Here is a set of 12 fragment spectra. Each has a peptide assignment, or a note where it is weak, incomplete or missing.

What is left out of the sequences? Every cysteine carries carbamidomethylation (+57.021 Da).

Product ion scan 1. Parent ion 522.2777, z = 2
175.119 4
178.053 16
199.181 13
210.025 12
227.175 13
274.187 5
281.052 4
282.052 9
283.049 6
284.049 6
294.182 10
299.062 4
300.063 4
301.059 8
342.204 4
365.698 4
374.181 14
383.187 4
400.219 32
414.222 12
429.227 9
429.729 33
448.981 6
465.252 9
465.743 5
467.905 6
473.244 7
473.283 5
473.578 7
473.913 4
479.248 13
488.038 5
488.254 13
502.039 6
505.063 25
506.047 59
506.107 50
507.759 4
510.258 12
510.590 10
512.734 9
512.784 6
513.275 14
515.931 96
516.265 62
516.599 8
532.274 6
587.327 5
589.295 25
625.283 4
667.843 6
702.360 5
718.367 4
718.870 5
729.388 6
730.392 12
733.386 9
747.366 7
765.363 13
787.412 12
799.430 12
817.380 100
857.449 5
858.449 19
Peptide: LIDDNAQVR 0.99
Modified residues: none | Formula: C43H74N14O16 | Calculated monoisotopic mass: 1042.5407 Da | Precursor mass error: +0.1 ppm | Bonds covered: 6 of 8 | Measured neutral mass: 1042.541 Da
Fragment ions: y1 +R (175.12); y2 +V (274.19); y4 +AQ (473.28); y5 +N (587.33); y6 +D (702.36); y7 +D (817.38); b2 +LI (227.18); b3 +D (342.20); b6-NH3 (625.28); a2 (199.18); parent-H2O++ (513.28)

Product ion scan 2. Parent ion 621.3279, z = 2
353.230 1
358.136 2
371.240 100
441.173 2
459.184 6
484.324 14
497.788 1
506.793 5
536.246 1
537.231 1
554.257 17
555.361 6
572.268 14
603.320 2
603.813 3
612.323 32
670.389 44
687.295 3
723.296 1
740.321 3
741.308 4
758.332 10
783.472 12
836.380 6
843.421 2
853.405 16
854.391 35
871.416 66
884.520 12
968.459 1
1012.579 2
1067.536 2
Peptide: DNQTIDAIPVR 0.99
Modified residues: none | Formula: C52H88N16O19 | Calculated monoisotopic mass: 1240.6412 Da | Precursor mass error: +0.1 ppm | Bonds covered: 8 of 10 | Measured neutral mass: 1240.641 Da
Fragment ions: y3 +PVR (371.24); y4 +I (484.32); y5 +A (555.36); y6 +D (670.39); y7 +I (783.47); y8 +T (884.52); y9 +Q (1012.58); y9++ (506.79); b3 +DNQ (358.14); b4 +T (459.18); b5 +I (572.27); b6 +D (687.30); b7 +A (758.33); b8 +I (871.42); b10 +PV (1067.54); y3-H2O (353.23); y9-H2O++ (497.79); b4-H2O (441.17); b5-H2O (554.26); b7-H2O (740.32); b7-NH3 (741.31); b8-H2O (853.41); b8-NH3 (854.39); a8 (843.42); parent-H2O++ (612.32)

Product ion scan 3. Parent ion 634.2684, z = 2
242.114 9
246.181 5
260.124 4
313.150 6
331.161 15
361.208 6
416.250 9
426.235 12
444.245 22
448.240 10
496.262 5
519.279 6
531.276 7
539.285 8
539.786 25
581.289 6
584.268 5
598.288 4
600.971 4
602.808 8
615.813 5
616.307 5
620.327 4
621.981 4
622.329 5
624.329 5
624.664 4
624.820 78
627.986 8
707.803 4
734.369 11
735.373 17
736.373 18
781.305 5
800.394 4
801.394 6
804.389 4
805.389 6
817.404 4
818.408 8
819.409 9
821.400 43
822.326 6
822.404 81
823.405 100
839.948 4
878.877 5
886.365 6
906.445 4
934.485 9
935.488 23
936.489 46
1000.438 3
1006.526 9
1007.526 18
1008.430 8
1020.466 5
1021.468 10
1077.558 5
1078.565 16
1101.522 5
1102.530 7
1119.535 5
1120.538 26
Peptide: MQNIEEDTCK 0.60
Measured neutral mass: 1266.522 Da
Fragment ions: y6 (781.31); y8 +NI (1008.43)

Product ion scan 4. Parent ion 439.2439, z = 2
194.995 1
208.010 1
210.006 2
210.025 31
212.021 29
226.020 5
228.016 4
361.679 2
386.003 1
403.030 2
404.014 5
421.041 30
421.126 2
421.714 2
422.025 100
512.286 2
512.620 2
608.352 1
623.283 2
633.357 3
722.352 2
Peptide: IMATINSK 0.60
Measured neutral mass: 876.473 Da
Fragment ions: y6 (633.36); b5-H2O (512.29)

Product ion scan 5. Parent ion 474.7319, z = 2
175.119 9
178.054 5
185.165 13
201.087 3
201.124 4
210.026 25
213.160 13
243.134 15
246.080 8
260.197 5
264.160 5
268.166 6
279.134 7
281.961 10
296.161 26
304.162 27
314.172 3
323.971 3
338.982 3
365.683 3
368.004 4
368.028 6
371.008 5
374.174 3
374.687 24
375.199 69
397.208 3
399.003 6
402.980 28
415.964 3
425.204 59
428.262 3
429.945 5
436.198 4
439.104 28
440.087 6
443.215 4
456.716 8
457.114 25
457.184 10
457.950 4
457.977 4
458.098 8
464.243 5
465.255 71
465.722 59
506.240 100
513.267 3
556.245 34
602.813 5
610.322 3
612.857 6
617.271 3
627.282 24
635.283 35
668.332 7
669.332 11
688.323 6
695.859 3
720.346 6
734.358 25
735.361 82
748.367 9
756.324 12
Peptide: DIANVTCR 0.80
Measured neutral mass: 947.449 Da
Fragment ions: y1 +R (175.12); y3 +TC (436.20); y6 +ANV (720.35); b5 (513.27); b7-H2O (756.32); a2 (201.12); parent-H2O++ (465.72)

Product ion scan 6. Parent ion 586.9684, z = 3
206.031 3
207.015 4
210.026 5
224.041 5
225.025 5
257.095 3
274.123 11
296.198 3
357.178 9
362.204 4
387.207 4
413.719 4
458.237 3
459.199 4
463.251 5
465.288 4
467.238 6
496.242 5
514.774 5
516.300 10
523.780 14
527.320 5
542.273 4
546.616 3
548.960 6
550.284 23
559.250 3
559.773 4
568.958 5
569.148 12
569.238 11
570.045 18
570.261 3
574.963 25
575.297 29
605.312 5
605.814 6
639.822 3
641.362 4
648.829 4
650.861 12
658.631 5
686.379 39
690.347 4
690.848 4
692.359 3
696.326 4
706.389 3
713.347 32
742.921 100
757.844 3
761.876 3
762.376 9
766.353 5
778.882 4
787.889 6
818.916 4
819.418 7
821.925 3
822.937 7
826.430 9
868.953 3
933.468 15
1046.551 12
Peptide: ALTQLNYELYSTGGTK 0.99
Modified residues: none | Formula: C78H123N19O27 | Calculated monoisotopic mass: 1757.8836 Da | Precursor mass error: -0.1 ppm | Bonds covered: 8 of 15 | Measured neutral mass: 1757.883 Da
Fragment ions: y4 (362.20); y5 +T (463.25); y6 +S (550.28); y7 +Y (713.35); y7++ (357.18); y8 +L (826.43); y8++ (413.72); y10++ +YE (559.77); y14++ (787.89); b5 (527.32); b6 +N (641.36); b8 +YE (933.47); b9 +L (1046.55); y7-NH3 (696.33); y14-H2O++ (778.88)

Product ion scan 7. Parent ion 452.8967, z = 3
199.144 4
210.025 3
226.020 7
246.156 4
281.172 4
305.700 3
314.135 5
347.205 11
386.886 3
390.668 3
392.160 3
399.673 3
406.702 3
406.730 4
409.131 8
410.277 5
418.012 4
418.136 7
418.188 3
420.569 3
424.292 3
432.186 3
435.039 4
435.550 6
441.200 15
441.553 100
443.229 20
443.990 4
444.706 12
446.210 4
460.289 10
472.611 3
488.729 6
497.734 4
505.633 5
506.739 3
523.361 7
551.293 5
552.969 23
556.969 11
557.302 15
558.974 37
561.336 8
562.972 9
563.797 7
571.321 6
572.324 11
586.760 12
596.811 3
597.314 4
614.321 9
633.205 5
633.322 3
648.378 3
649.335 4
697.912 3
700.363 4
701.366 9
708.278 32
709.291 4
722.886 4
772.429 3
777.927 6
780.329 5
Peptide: KHESELTELDR 0.60
Measured neutral mass: 1355.668 Da
Fragment ions: y5 (633.32)

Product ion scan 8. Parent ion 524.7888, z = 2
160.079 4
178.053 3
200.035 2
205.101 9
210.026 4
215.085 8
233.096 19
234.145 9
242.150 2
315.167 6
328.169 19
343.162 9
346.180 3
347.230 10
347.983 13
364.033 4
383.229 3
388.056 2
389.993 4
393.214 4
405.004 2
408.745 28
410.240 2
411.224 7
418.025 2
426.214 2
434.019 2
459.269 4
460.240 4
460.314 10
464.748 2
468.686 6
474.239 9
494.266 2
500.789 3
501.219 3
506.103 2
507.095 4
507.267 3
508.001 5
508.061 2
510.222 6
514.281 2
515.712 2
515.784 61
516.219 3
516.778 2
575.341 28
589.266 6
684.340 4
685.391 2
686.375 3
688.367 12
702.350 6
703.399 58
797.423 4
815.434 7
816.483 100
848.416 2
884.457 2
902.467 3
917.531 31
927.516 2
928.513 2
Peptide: MTIQDILSK 0.99
Modified residues: none | Formula: C45H81N11O15S | Calculated monoisotopic mass: 1047.5634 Da | Precursor mass error: -0.4 ppm | Bonds covered: 8 of 8 | Measured neutral mass: 1047.563 Da
Fragment ions: y2 +SK (234.15); y3 +L (347.23); y4 +I (460.31); y5 +D (575.34); y6 +Q (703.40); y7 +I (816.48); y7++ (408.75); y8 +T (917.53); y8++ (459.27); b2 +MT (233.10); b3 +I (346.18); b4 +Q (474.24); b5 +D (589.27); b6 +I (702.35); b7 +L (815.43); b8 +S (902.47); y6-H2O (685.39); y6-NH3 (686.38); b2-H2O (215.09); b3-H2O (328.17); b6-H2O (684.34); b7-H2O (797.42); b8-H2O (884.46); a2 (205.10); parent-H2O++ (515.78); IQ internal (242.15)

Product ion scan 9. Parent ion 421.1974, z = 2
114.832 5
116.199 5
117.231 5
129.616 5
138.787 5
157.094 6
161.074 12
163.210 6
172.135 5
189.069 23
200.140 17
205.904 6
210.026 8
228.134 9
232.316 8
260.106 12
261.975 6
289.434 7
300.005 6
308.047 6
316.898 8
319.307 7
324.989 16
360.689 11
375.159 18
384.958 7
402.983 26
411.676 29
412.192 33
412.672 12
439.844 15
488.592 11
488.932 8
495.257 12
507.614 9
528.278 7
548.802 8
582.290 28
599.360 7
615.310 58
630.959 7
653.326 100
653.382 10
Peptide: GMASYNAK 0.90
Modified residues: none | Formula: C35H56N10O12S | Calculated monoisotopic mass: 840.3800 Da | Precursor mass error: +0.3 ppm | Bonds covered: 3 of 7 | Measured neutral mass: 840.380 Da
Fragment ions: y4 (495.26); y5 +S (582.29); y6 +A (653.33); b2 +GM (189.07); b3 +A (260.11); y2-H2O (200.14); a2 (161.07); parent-H2O++ (412.19)

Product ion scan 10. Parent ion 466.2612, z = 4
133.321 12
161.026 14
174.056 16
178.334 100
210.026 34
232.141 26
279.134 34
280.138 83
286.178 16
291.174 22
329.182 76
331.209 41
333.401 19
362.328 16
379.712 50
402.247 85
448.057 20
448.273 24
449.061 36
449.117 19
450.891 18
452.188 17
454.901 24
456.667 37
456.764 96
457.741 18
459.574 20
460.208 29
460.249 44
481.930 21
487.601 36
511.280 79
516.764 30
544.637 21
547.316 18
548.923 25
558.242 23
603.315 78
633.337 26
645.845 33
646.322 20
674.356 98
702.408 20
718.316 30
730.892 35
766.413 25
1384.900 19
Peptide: AAKPELAHTLNGSGLAVGR 0.90
Modified residues: none | Formula: C80H136N26O25 | Calculated monoisotopic mass: 1861.0170 Da | Precursor mass error: -0.7 ppm | Bonds covered: 6 of 18 | Measured neutral mass: 1861.016 Da
Fragment ions: y2 +GR (232.14); y3 +V (331.21); y4 +A (402.25); b9++ (460.25); b13++ (645.85); b14++ +G (674.36); b15++ +L (730.89); b15+++ (487.60); b16++ +A (766.41); b16+++ (511.28); TLN internal (329.18)

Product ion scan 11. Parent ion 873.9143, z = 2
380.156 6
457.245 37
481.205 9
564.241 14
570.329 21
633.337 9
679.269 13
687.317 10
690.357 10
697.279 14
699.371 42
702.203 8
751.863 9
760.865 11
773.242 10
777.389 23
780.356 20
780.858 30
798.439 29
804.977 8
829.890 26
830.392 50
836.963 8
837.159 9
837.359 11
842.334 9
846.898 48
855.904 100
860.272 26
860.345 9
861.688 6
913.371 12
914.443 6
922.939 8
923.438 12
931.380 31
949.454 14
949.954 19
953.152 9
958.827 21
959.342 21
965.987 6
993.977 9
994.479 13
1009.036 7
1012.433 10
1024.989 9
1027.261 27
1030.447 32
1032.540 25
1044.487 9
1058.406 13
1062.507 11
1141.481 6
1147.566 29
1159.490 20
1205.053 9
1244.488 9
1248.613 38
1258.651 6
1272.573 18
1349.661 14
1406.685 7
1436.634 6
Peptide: EPGGGTTDYAVEIYFK 0.99
Modified residues: none | Formula: C80H115N17O27 | Calculated monoisotopic mass: 1745.8148 Da | Precursor mass error: -0.4 ppm | Bonds covered: 10 of 15 | Measured neutral mass: 1745.814 Da
Fragment ions: y3 +YFK (457.25); y4 +I (570.33); y5 +E (699.37); y6 +V (798.44); y8 +YA (1032.54); y9 +D (1147.57); y10 +T (1248.61); y11 +T (1349.66); y12 +G (1406.69); y14++ +GG (760.87); y14-H2O++ (751.86); b5-H2O (380.16); b6-H2O (481.21); b8-H2O (697.28); b9-H2O (860.35); b10-H2O (931.38); b11-H2O (1030.45); b12-H2O (1159.49); b13-H2O (1272.57)

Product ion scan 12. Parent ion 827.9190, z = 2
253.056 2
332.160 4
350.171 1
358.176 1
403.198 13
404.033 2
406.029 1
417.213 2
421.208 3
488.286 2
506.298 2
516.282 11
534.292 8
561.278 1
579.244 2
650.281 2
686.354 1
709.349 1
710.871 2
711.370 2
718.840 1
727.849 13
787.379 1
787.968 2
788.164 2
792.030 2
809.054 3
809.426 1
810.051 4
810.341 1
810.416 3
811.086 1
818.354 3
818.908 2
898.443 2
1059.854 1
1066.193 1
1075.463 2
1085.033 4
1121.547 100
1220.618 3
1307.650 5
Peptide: YAISVPDSLQYAAEK 0.90
Modified residues: none | Formula: C75H115N17O25 | Calculated monoisotopic mass: 1653.8250 Da | Precursor mass error: -0.9 ppm | Bonds covered: 5 of 14 | Measured neutral mass: 1653.823 Da
Fragment ions: y6 (709.35); y10 (1121.55); y10++ (561.28); y11 +V (1220.62); y12 +S (1307.65); y13++ +I (710.87); b5 (534.29); b4-H2O (417.21); b5-H2O (516.28); a5 (506.30); parent-H2O++ (818.91); y13++ 13C (711.37)

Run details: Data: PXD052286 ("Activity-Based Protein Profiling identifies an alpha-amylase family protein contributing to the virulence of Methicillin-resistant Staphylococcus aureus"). Sample source (organism): Staphylococcus aureus. Activity-based protein profiling was used to find active retaining glycosidases in methicillin-resistant Staphylococcus aureus as possible drug targets. Live USA300 JE2 cells were labelled with a cocktail of three biotinylated glycosidase probes or with DMSO vehicle, in three biological replicates, and the probe-bound proteins were enriched on streptavidin and identified by LC-MS/MS. Candidate enzymes were then tested by CRISPRi silencing for growth, biofilm formation and virulence. The peptides come from proteins digested with trypsin. Instrument: LTQ Orbitrap; fragmentation: CID.